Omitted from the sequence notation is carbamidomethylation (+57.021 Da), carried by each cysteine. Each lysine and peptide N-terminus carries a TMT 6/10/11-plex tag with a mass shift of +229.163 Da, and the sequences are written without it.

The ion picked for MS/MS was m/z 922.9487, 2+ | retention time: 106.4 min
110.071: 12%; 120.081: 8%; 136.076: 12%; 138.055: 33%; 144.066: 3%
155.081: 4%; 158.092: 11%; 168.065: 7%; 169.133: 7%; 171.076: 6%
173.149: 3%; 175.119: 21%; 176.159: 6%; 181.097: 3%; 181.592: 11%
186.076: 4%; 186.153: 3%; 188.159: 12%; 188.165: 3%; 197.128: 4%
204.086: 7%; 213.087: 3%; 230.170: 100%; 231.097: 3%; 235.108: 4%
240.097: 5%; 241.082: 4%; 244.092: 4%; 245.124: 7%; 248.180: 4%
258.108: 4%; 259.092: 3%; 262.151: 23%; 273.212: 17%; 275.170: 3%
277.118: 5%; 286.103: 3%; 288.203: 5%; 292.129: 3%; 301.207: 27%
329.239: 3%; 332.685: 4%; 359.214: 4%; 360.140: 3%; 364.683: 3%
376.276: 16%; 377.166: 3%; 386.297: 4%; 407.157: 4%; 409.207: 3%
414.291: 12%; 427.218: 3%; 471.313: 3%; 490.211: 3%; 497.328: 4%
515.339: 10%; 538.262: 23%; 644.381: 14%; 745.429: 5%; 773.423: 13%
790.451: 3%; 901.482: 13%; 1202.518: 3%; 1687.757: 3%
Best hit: ALTEEQYQDFESR (99%)
Modified residues: only the fixed ones
Elemental formula: C77[13C]4H122N19[15N]O29
Intensity explained: 58%
Cleavages seen: 9 of 12
Observed mass: 1843.883 Da
Order not fixed by the main ion series: Y7-D9, F10-E11
Marked peaks:
120.081 → immonium F
136.076 → immonium Y
158.092 → y1-NH3
175.119 → y1
230.170 → tag ion
245.124 → y2-NH3
262.151 → y2
273.212 → a1
301.207 → b1
360.140 → internal TEE
386.297 → a2
407.157 → internal YQD
414.291 → b2
497.328 → b3-H2O
515.339 → b3
538.262 → y4
644.381 → b4
745.429 → a5
773.423 → b5
901.482 → b6

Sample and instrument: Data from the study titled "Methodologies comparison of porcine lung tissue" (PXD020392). In terms of species, the sample is from Sus scrofa domesticus. Experimental condition: material: lung tissue; tmt mix: control and hydrogen sulfide inhalation lung samples; fraction: fraction 4. The proteins were cleaved with trypsin. Note that the data were acquired on Orbitrap Fusion Lumos with HCD fragmentation.